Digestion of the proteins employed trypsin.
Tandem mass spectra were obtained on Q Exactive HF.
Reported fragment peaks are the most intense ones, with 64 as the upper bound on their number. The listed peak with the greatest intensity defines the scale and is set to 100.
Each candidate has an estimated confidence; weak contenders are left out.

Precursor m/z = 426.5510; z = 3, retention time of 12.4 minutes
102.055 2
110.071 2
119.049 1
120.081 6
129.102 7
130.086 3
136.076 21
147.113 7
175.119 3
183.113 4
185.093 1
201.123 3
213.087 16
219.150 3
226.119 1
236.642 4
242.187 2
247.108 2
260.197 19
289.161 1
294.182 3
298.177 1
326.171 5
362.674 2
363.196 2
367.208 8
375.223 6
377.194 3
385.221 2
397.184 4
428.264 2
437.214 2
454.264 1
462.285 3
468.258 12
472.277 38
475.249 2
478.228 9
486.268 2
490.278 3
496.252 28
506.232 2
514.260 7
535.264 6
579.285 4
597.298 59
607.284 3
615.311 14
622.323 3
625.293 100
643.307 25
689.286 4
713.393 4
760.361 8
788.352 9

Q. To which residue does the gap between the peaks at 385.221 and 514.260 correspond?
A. It works out to 129.039, which fits glutamate (E) (residue mass 129.043).

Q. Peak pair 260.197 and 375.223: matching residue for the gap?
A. The gap is 115.026, which matches aspartate (D), residue mass 115.027.

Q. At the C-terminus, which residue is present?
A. Lysine, symbol K.

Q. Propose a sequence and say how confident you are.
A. EVREEYPDIK
Confidence: almost certain, 99%

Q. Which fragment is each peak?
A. 625.293 = b5-18; 472.277 = y4; 496.252 = b4-18; 643.307 = b5; 136.076 = immonium Y; 260.197 = y2; 213.087 = internal PD; 615.311 = a5; 788.352 = b6-18; 367.208 = b3-18; 514.260 = b4; 129.102 = y1-18; 147.113 = y1; 375.223 = y3; 326.171 = internal PDI; 236.642 = y4^2; 130.086 = y1-17; 201.123 = a2; 486.268 = a4; 102.055 = a1; 242.187 = y2-18; 385.221 = b3; 454.264 = y4-18; 185.093 = internal PD-28

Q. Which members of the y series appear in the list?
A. y1, y2, y3 and y4.

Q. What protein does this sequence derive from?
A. Isopropylmalate dehydrogenase-like domain-containing protein (PPAR00522_LOCUS17778, A0A7S0VFD1, Polytomella parva), residues 214 to 223.

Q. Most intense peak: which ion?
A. The peak at m/z 625.293 is assigned to b5-18, which represents the first 5 residues (EVREE), charge 1+ after loss of water.